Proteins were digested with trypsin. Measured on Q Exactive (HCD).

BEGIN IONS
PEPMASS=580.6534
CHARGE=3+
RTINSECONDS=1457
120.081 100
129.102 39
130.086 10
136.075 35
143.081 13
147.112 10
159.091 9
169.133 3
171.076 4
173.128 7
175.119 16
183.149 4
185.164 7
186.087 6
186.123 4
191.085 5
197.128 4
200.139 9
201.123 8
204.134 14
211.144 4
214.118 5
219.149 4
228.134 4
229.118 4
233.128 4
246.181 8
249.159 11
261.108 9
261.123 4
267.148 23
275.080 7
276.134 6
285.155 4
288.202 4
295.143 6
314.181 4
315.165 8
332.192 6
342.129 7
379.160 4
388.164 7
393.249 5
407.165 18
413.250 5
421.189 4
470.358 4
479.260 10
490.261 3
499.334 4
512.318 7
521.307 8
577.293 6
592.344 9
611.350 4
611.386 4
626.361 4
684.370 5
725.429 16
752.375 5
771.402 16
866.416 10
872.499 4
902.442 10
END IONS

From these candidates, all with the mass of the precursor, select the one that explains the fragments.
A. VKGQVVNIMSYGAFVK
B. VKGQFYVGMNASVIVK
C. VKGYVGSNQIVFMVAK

The answer is A, VKGQVVNIMSYGAFVK. Matching b and y ions: 12 for A, 3 for B and 1 for C.

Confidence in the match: firm, 99%
Peaks accounted for:
147.112	y1
246.181	y2
393.249	y3
197.128	y3^2+
521.307	y5
684.370	y6
771.402	y7
902.442	y8
413.250	b4
512.318	b5
611.386	b6
725.429	b7
129.102	y1-H2O
130.086	y1-NH3
211.144	b2-NH3
186.087	internal GQ
186.123	internal KG
200.139	internal QV-CO
214.118	internal VN
228.134	internal QV
276.134	internal GAF
285.155	internal GQV
314.181	internal KGQ
379.160	internal SYGA
120.081	Imm-F
136.075	Imm-Y